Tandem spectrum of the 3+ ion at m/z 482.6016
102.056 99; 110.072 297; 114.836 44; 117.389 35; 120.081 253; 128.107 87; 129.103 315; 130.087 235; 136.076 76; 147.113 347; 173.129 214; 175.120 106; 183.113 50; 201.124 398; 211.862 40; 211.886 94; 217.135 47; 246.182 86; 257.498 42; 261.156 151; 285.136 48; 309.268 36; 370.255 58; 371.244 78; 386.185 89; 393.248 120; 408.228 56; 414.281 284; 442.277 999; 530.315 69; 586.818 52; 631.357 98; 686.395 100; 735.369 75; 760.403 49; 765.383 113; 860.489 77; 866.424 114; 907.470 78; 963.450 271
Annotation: 147.11: y1+ +K | 246.18: y2+ +V | 393.25: y3+ +F | 530.32: y4+ +H | 631.36: y5+ +T | 760.40: y6+ +E | 907.47: y7+ +F | 371.24: b3+ +RIT | 442.28: b4+ +A | 686.40: b6+ +PF | 408.23: b7++ +E | 129.10: y1-H2O+ | 130.09: y1-NH3+ | 414.28: a4+ | 285.14: int(HF) | 386.19: int(THF) | 102.06: imm(E) | 110.07: imm(H) | 120.08: imm(F)
Best hit: RITAPFETHFVK, probability 99%
Modified residues: none | Calculated monoisotopic mass: 1444.7827 Da | Precursor mass error: +0.2 ppm | Intensity explained: 63% | Source protein: TPR repeat-containing protein YvcD (yvcD, O06968) | Organism: Bacillus subtilis | Stretches of unproven order: R1-T3

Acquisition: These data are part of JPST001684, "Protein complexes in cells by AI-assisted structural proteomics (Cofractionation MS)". The sample was obtained from Bacillus subtilis subsp. subtilis str. 168. The sample: strain: 168. Digestion protease: trypsin. Acquired on Q Exactive.